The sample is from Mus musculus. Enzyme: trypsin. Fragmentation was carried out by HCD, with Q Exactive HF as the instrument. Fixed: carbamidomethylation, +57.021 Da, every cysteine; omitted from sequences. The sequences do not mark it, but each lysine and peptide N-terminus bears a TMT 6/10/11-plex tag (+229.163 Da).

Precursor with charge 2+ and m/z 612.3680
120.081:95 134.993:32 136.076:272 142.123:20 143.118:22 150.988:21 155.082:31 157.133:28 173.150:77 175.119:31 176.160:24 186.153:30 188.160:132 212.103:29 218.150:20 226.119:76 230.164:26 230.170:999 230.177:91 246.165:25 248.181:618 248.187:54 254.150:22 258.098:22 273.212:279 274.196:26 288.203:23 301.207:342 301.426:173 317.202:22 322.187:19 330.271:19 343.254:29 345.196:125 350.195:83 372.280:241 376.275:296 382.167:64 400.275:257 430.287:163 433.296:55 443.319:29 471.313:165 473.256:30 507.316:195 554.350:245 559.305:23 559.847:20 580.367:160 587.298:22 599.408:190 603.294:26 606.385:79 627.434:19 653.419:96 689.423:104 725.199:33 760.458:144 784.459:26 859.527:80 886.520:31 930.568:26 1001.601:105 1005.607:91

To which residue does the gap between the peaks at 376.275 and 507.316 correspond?
Gap 131.041: methionine (M), residue mass 131.040.

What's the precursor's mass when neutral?
The expression (m/z − 1.00728) × 2 evaluates to 1222.721 Da.

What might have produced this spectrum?
  AVAM(ox)VMK [very high]

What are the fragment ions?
{"tag ion": 230.17, "b1": 301.21, "y1": 376.28, "a1": 273.21, "b2": 400.28, "b4-CH4SO": 554.35, "a2": 372.28, "y2": 507.32, "b3": 471.31, "p-CH4SO^2": 580.37, "y5-CH4SO": 760.46, "y4-CH4SO": 689.42, "b5-CH4SO": 653.42, "y6-CH4SO": 859.53, "y3": 606.39, "a3": 443.32, "b6-CH4SO": 784.46}

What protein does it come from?
PEX5-related protein (Pex5l, F8SLQ1), residues 65 to 71.

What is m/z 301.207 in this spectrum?
The peak at m/z 301.207 is assigned to b1, which represents the first residue (A), charge 1+.

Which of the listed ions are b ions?
b1, b2 and b3.

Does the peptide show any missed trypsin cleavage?
Zero missed sites.